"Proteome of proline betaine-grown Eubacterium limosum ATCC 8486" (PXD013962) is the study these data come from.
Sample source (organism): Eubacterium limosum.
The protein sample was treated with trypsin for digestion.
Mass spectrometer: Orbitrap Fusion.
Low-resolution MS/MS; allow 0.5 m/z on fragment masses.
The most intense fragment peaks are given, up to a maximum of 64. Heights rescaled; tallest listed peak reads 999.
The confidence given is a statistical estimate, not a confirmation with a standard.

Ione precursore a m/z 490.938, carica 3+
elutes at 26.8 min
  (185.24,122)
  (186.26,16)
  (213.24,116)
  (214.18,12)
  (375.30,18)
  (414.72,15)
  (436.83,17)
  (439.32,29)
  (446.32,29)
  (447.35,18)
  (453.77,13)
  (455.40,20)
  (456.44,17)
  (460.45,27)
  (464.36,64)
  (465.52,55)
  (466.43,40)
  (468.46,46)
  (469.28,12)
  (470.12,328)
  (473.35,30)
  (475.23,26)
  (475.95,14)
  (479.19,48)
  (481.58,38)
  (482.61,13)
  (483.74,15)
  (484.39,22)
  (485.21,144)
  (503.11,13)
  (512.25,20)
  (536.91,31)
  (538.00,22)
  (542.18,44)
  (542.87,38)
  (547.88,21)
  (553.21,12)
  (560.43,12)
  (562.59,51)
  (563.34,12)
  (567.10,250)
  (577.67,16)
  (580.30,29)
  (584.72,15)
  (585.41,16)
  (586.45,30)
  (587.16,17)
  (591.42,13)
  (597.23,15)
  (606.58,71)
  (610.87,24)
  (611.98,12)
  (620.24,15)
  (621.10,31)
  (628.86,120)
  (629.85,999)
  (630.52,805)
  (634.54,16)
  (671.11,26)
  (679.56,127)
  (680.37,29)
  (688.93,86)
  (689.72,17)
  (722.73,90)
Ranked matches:
1. IVSSVISQMHLEK	0.99
Modified residues: none; Calculated monoisotopic mass: 1469.7912 Da; Matched intensity: 36%; Bond coverage: 5 of 12; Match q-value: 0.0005; Neutral mass: 1469.792 Da; Order taken from the database: V5-M9, H10-K13
Assigned peaks: [(542.87, "y9^2"), (586.45, "y10^2 +S"), (629.85, "y11^2 +S"), (679.56, "y12^2 +V"), (213.24, "b2 +IV"), (473.35, "b9^2"), (185.24, "a2"), (485.21, "precursor-H2O^3")]